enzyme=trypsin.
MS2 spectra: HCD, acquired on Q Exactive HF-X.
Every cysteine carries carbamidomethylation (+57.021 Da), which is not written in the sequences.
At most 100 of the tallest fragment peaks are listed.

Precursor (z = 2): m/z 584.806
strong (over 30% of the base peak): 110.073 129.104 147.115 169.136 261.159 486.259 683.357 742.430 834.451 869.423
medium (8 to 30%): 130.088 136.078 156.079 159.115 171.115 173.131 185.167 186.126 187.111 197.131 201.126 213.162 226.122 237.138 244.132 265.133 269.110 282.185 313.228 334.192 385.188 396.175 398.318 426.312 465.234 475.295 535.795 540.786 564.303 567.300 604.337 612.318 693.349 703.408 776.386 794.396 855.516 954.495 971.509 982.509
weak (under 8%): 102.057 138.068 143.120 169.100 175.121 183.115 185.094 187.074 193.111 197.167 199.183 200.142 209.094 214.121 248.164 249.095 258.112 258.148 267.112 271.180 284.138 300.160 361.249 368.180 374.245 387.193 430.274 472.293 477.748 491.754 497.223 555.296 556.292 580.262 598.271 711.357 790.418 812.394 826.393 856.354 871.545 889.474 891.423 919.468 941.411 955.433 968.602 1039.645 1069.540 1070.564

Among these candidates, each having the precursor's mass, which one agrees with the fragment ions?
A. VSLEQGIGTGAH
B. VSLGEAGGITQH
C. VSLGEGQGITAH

Answer: B, VSLGEAGGITQH.

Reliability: 99%
Peak assignments: 102.057 (E immonium) | 110.073 (H immonium) | 138.068 (y1-H2O) | 156.079 (y1) | 159.115 (a2) | 169.100 (b2-H2O) | 187.111 (b2) | 258.112 (internal GEA) | 258.148 (internal SLG) | 267.112 (y2-NH3) | 282.185 (b3-H2O) | 284.138 (y2) | 300.160 (internal LGE) | 385.188 (y3) | 387.193 (internal SLGE) | 486.259 (b5) | 491.754 (y10²⁺) | 555.296 (y5) | 612.318 (y6) | 683.357 (y7) | 794.396 (y8-H2O) | 812.394 (y8) | 869.423 (y9) | 982.509 (y10) | 1069.540 (y11)